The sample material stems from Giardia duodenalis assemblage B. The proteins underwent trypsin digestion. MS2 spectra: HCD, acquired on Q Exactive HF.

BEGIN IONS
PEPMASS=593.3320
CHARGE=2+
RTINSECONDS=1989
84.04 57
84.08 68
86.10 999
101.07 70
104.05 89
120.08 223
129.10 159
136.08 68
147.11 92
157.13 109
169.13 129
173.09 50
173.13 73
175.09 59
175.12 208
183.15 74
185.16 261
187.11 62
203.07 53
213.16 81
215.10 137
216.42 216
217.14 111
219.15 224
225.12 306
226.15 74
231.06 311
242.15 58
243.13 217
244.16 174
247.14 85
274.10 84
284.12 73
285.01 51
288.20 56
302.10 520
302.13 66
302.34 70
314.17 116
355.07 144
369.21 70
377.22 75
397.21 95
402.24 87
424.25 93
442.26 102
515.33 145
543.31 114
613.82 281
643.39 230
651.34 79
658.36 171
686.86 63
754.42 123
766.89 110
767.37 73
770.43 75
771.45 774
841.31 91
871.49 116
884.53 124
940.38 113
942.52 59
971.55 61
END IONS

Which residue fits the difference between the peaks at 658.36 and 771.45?
Subtraction gives 113.09, which matches the residue mass of leucine or isoleucine (L/I) (113.08).

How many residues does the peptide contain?
The peptide is 10 residues long.

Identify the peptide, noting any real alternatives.
VDSILNLQQR (confidence 99%)

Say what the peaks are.
86.10 → Imm-L/I
771.45 → y6
175.12 → y1
658.36 → y5
215.10 → b2
884.53 → y7
754.42 → y6-NH3
397.21 → b4-H2O
284.12 → b3-H2O
101.07 → Imm-Q
302.13 → b3
187.11 → a2
971.55 → y8
84.04 → Imm-Q-NH3
Probably co-isolated: DDAIQQLNLR (2+, m/z 593.31): b2 231.06, y2 288.20, b3 302.10, y3 402.24, y4 515.33, y5 643.39